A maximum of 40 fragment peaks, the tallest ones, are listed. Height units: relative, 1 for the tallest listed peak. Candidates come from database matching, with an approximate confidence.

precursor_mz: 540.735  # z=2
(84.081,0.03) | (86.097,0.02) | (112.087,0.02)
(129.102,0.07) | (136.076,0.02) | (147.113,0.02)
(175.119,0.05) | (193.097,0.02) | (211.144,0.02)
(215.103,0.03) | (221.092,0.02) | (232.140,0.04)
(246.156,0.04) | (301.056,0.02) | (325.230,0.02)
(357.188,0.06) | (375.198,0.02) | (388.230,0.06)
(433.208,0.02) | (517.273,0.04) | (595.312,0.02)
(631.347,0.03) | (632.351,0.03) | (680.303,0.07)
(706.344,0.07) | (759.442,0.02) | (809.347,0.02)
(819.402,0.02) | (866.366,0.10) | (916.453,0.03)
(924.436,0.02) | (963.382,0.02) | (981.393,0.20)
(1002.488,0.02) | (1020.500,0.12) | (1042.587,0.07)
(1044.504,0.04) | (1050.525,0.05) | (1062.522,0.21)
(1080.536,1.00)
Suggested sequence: VDGEM(+31.99)EGVGR
Confidence: highly likely
Monoisotopic mass: 1079.4553 Da | Explained intensity: 23% | Backbone bonds with an ion: 8 of 9 | Source protein: Putative subtilase family protein (NCAV_0189, A0A2K5AP55) | Protein positions: 1232-1241 | Organism: Candidatus Nitrosocaldus
Interpreted peaks: 175.12: y1, 232.14: y2, 388.23: y4, 517.27: y5, 680.30: y6, 809.35: y7, 866.37: y8, 981.39: y9, 215.10: b2, 963.38: y9-H2O, 112.09: immonium R-NH3

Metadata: Taxon: Candidatus Nitrosocaldus cavascurensis. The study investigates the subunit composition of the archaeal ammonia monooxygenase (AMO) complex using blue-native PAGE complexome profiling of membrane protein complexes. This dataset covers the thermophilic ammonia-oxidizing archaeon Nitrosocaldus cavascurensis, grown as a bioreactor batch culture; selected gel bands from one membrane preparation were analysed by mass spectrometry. Sample details: material: cell membrane fraction; medium: freshwater medium with 1 mM ammonium chloride and 1 mM pyruvate; setting: bioreactor batch culture at 68 °C, pH 7.0; extract: n-dodecyl-beta-D-maltoside solubilized membrane proteins, blue-native PAGE gel bands. Digestion: trypsin. Spectrometer: Q Exactive HF. Where isotope peaks gave a fragment's charge, it was converted to its singly charged m/z.